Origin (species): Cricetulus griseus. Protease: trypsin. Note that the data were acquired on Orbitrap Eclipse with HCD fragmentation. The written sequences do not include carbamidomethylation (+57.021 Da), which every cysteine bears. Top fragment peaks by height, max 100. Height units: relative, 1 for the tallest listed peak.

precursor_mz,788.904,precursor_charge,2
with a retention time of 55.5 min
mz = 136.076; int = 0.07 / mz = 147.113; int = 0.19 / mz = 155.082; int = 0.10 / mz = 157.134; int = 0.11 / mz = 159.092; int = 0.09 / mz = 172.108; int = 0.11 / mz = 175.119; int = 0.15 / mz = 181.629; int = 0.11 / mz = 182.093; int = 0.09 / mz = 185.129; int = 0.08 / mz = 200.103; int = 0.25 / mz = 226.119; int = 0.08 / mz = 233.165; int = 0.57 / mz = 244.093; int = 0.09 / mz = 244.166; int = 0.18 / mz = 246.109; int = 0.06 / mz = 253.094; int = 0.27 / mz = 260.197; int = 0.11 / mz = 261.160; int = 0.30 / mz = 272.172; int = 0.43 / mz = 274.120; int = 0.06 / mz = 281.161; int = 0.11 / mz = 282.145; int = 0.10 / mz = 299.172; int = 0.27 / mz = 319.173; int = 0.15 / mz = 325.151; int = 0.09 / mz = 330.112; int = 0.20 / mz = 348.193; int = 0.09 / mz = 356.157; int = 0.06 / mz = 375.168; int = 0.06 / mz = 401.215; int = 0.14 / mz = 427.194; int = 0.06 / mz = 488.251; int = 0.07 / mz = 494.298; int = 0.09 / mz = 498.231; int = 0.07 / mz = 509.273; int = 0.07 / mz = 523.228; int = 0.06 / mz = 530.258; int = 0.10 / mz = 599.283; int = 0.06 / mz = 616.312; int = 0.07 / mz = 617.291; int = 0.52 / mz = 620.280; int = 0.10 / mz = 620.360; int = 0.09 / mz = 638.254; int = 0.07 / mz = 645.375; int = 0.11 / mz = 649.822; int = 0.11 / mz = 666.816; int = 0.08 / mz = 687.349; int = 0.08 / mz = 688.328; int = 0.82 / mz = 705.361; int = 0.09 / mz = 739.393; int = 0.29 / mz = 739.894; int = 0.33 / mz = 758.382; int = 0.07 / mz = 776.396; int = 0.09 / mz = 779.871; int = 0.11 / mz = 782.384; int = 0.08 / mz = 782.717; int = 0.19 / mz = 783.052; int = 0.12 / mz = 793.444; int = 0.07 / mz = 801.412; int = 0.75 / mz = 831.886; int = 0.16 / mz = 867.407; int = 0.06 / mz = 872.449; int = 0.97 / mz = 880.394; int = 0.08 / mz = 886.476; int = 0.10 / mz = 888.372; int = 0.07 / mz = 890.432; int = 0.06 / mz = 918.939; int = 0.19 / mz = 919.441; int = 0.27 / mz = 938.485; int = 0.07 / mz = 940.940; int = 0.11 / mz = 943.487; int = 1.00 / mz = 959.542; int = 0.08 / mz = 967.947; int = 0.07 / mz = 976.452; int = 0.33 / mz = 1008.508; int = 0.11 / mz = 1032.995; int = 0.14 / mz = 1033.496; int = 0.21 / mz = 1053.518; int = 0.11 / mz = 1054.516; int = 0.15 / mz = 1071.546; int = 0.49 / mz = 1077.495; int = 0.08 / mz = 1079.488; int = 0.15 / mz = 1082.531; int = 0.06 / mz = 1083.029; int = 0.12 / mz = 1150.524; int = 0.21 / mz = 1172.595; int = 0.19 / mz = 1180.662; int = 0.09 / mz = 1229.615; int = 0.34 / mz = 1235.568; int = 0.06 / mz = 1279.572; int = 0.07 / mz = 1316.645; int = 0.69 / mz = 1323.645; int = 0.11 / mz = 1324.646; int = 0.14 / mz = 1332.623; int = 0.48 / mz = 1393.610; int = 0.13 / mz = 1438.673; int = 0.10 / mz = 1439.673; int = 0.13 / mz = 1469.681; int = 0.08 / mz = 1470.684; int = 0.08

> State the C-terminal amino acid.
R = arginine.

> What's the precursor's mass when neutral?
Multiplying (m/z − 1.00728) by 2 gives a neutral mass of 1575.793 Da.

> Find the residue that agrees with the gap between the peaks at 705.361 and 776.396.
Gap of 71.035 observed, consistent with residue mass 71.037 for alanine (A).

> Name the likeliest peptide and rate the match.
LFSGTQAALASEEPR
Probability: 99%

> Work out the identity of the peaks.
157.134: internal AL-CO, 172.108: internal QA-CO, 175.119: y1+, 185.129: internal AL, 200.103: internal QA, 233.165: a2+, 246.109: internal SGT, 261.160: b2+, 272.172: y2+, 348.193: b3+, 401.215: y3+, 488.251: b5-H2O+, 530.258: y4+, 599.283: y5-H2O+, 616.312: b6-H2O+, 617.291: y5+, 649.822: y13-H2O++, 687.349: b7-H2O+, 688.328: y6+, 705.361: b7+, 758.382: b8-H2O+, 776.396: b8+, 801.412: y7+, 872.449: y8+, 943.487: y9+, 1054.516: y10-NH3+, 1071.546: y10+, 1172.595: y11+, 1229.615: y12+, 1316.645: y13+